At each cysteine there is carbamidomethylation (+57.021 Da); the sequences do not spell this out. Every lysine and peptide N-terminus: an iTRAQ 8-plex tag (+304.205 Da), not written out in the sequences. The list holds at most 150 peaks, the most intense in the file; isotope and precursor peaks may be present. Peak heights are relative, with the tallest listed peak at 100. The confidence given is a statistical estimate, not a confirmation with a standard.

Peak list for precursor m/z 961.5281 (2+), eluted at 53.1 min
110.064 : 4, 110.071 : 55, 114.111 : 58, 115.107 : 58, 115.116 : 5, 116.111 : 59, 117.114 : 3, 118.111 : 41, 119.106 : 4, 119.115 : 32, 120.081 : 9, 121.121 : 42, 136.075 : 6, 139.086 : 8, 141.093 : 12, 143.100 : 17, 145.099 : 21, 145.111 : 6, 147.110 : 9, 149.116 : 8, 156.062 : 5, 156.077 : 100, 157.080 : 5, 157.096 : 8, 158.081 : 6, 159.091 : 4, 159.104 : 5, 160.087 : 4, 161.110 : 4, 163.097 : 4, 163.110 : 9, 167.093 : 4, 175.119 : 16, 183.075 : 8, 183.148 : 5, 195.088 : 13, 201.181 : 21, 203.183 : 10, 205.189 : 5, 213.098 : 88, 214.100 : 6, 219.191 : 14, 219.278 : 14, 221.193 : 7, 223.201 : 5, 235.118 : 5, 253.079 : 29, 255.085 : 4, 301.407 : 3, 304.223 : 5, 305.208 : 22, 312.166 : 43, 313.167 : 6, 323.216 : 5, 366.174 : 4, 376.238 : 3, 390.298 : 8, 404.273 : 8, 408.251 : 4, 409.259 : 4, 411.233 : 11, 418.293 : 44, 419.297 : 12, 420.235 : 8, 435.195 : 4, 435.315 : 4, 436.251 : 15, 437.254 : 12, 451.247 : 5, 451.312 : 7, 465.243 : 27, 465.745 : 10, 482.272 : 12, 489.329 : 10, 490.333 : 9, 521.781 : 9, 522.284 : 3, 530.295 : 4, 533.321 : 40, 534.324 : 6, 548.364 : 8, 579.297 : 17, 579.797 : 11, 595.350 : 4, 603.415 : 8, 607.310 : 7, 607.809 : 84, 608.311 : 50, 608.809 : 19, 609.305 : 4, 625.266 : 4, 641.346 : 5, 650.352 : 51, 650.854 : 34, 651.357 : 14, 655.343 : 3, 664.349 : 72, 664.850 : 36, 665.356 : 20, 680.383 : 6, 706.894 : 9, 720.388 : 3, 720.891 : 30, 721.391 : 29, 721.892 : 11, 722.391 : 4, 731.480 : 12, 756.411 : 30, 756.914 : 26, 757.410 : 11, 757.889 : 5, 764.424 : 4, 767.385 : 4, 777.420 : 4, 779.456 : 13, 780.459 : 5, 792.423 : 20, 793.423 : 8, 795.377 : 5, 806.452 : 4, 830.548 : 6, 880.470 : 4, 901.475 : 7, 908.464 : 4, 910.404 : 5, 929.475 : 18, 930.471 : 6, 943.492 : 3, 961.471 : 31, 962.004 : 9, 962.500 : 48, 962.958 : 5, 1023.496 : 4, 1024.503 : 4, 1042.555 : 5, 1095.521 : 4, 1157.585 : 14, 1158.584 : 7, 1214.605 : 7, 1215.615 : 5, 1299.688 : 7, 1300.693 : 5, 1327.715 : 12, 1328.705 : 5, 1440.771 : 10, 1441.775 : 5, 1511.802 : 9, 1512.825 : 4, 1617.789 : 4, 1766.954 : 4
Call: IDMGAHLDGLIAVVGH [99%]
Formula: C78[13C]7H140N23[15N]O24S; Theoretical neutral mass: 1921.0398 Da; Explained intensity: 63%; Cleavages seen: 13 of 15; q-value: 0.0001
Peak identities:
- y1, 156.077
- y2, 213.098
- y3, 312.166
- y4, 411.233
- y5, 482.272
- y6, 595.350
- y9, 880.470
- b1, 418.293
- b2, 533.321
- b5, 792.423
- b6, 929.475
- b7, 1042.555
- b8, 1157.585
- b8 2+, 579.297
- b9, 1214.605
- b9 2+, 607.809
- b10, 1327.715
- b10 2+, 664.349
- b11, 1440.771
- b11 2+, 720.891
- b12, 1511.802
- b12 2+, 756.411
- b15, 1766.954
- y2-H2O, 195.088
- b10-H2O 2+, 655.343
- a1, 390.298
- a5, 764.424
- a10, 1299.688
- int(VG), 157.096
- int(HLD), 366.174
- immonium H, 110.071
- tag reporter, 114.111
- tag reporter, 115.107
- tag reporter, 115.116
- tag reporter, 116.111
- tag reporter, 117.114
- tag reporter, 118.111
- tag reporter, 119.106
- tag reporter, 119.115
- tag reporter, 121.121
- y1 isotope, 157.080
- y2 isotope, 214.100
- y3 isotope, 313.167
- b1 isotope, 419.297
- b2 isotope, 534.324
- b8 2+ isotope, 579.797
- b9 2+ isotope, 608.311
- b9 2+ 2nd isotope, 608.809
- b9 2+ 3rd isotope, 609.305
- b10 2+ isotope, 664.850
- b10 2+ 2nd isotope, 665.356
- b11 2+ isotope, 721.391
- b11 2+ 2nd isotope, 721.892
- b11 2+ 3rd isotope, 722.391
- b12 2+ isotope, 756.914
- b12 2+ 2nd isotope, 757.410
- b5 isotope, 793.423
- b6 isotope, 930.471
- b8 isotope, 1158.584
- b9 isotope, 1215.615
- a10 isotope, 1300.693
- b11 isotope, 1441.775

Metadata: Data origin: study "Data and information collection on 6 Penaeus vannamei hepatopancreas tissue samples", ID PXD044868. organism=Penaeus vannamei. enzyme=trypsin. Recorded on Q Exactive HF.